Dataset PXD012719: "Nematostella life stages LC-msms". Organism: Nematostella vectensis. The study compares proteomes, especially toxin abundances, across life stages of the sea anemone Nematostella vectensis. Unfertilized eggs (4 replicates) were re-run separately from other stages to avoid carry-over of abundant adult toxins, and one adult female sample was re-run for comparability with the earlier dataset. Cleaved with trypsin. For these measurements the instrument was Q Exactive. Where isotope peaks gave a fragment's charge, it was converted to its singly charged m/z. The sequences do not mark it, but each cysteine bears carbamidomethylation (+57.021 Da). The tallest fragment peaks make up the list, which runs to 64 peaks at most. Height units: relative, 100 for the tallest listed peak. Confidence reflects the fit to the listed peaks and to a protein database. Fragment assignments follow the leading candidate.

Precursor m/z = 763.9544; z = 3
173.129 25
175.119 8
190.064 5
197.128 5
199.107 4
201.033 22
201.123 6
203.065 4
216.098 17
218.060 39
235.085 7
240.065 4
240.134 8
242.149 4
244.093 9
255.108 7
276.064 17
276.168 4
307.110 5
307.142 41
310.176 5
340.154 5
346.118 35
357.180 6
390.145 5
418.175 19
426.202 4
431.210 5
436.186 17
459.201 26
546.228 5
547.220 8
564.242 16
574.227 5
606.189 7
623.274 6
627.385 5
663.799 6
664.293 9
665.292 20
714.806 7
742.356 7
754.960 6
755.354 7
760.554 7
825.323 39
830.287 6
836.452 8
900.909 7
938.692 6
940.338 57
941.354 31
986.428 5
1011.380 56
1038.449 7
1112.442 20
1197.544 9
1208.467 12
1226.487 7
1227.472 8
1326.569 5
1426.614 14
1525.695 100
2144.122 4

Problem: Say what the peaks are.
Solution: 307.142 y2 | 436.186 y3 | 564.242 y4 | 665.292 y5 | 825.323 y6 | 940.338 y7 | 1011.380 y8 | 1112.442 y9 | 1226.487 y10 | 218.060 b2 | 346.118 b3 | 459.201 b4 | 574.227 b5 | 418.175 y3-18 | 546.228 y4-18 | 547.220 y4-17 | 1208.467 y10-18 | 190.064 a2 | 431.210 a4 | 216.098 NT internal | 242.149 QL internal | 244.093 NE internal | 276.064 DC internal | 357.180 QLD internal | 390.145 CTQ internal

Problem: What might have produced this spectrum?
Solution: GCQLDCSNENTADCTQECK
Certainty: 99%

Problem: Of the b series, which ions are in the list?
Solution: b2, b3, b4 and b5.